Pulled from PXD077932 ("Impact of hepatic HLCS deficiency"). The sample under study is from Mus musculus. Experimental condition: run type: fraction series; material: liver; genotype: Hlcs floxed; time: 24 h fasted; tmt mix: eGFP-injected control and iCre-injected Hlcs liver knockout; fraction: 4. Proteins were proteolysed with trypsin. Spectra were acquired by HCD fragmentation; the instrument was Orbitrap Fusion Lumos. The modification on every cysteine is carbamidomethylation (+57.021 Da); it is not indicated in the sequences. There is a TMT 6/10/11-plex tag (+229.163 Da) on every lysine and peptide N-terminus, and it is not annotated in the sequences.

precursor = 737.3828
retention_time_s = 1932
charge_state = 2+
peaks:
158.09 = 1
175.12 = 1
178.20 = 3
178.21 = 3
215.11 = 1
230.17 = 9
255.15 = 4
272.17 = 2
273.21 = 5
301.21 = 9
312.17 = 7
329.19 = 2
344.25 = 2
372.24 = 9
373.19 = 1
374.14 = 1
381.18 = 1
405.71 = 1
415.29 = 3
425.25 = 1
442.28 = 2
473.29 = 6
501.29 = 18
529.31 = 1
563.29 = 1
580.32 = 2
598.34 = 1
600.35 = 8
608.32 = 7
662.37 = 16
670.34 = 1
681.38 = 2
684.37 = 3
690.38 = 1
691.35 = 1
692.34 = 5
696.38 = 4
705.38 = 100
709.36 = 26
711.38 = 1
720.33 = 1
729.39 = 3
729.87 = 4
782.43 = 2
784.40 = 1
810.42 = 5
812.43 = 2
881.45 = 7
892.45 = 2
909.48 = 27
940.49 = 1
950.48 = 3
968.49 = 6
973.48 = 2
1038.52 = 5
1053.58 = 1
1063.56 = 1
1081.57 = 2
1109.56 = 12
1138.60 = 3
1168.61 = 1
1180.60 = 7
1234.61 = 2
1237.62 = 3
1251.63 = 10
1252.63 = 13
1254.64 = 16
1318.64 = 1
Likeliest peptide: AAEPM[Oxidation]EASLGPR - 0.99
Modified residues: oxidation on M5
Precursor mass error: +1.0 ppm
Share of listed intensity explained: 64%
Bond coverage: 11 of 11
Protein match: Thioredoxin domain-containing protein 15 (Txndc15, Q6P6J9)
Residues whose order the peaks leave open: none
Annotation:
ion	m/z
y1	175.12
y2	272.17
y3	329.19
y4	442.28
y5	529.31
y6	600.35
y7	729.39
y9	973.48
b1	301.21
b2	372.24
b3	501.29
b4	598.34
y1-17	158.09
y2-17	255.15
y3-17	312.17
y4-17	425.25
y7-18	711.38
y8-64	812.43
y9-64	909.48
y10-64	1038.52
y11-64	1109.56
b5-64	681.38
b6-64	810.42
b7-64	881.45
b8-64	968.49
b9-64	1081.57
b10-64	1138.60
a1	273.21
a2	344.25
a3	473.29
parent-64^2+	705.38
internal-EPM[Oxidation]	374.14
tag ion	230.17